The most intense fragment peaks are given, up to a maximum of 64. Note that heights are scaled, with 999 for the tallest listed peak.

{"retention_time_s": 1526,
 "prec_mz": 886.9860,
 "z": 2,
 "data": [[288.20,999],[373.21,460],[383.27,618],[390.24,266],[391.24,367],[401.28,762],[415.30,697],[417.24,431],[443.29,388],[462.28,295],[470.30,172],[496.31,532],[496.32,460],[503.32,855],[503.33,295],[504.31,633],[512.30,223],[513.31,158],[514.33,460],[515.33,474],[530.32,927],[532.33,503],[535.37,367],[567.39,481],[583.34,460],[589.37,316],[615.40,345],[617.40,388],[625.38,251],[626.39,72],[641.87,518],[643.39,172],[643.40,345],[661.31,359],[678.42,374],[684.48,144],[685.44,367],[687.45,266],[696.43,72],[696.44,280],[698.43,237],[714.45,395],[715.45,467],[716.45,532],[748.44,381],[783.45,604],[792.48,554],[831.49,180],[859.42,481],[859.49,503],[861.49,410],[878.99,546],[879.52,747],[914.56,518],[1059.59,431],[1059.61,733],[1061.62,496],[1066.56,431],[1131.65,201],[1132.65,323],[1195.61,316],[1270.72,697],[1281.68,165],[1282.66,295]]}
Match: SISIELASLNELLQDK (very strong, 99%)
Molecular formula: C77H133N19O28
Monoisotopic mass: 1771.9567 Da
Cleavages seen: 8 of 15
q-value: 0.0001
Protein match: Oxysterol-binding protein homolog 1 (SWH1, P35845)
Organism: Saccharomyces cerevisiae
Order not fixed by the main ion series: S1-S3, S8-L9, N10-L12, Q14-K16
Fragment annotation: 288.20 (b3), 530.32 (b5), 503.32 (y4), 401.28 (b4), 1059.61 (y9), 1270.72 (b12), 383.27 (b4-H2O), 783.45 (b8-H2O), 914.56 (b9), 859.49 (y7), 714.45 (b7), 643.40 (b6), 696.44 (b7-H2O), 390.24 (y3), 625.38 (b6-H2O), 512.30 (b5-H2O)

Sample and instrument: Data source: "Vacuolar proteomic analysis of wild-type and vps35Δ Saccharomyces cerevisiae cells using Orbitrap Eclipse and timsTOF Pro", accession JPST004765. Species: Saccharomyces cerevisiae. Cleaved with trypsin. Low-resolution MS/MS; allow 0.5 m/z on fragment masses.